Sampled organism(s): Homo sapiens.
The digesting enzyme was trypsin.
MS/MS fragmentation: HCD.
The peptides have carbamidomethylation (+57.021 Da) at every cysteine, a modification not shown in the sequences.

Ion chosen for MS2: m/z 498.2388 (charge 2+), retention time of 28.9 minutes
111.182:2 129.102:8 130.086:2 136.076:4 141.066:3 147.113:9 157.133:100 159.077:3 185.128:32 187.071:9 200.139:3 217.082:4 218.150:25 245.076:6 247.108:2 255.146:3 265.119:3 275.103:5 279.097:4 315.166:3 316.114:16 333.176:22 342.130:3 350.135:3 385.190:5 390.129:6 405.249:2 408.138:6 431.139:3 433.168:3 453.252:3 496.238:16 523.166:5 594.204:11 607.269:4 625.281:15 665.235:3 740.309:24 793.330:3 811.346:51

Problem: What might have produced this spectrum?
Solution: ALADEYDAK
Posterior probability: 0.99
Not ruled out: none found

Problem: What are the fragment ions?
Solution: y1-H2O+ (129.10), y1-NH3+ (130.09), Imm-Y (136.08), y1+ (147.11), a2+ (157.13), internal AD-CO (159.08), b2+ (185.13), internal AD (187.07), y2-H2O+ (200.14), internal DE-CO (217.08), y2+ (218.15), internal DE (245.08), internal YD (279.10), y3-H2O+ (315.17), internal ADE (316.11), y3+ (333.18), internal YDA (350.14), internal DEY-H2O (390.13), internal DEY (408.14), y4+ (496.24), internal DEYD (523.17), y5-H2O+ (607.27), y5+ (625.28), y6+ (740.31), y7-H2O+ (793.33), y7+ (811.35)

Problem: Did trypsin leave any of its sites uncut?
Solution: No missed cleavages.

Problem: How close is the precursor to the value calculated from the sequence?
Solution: Compared with the calculated m/z (498.2376), the error amounts to +2.3 ppm.

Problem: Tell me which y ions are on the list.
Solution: y1, y2, y3, y4, y5, y6 and y7.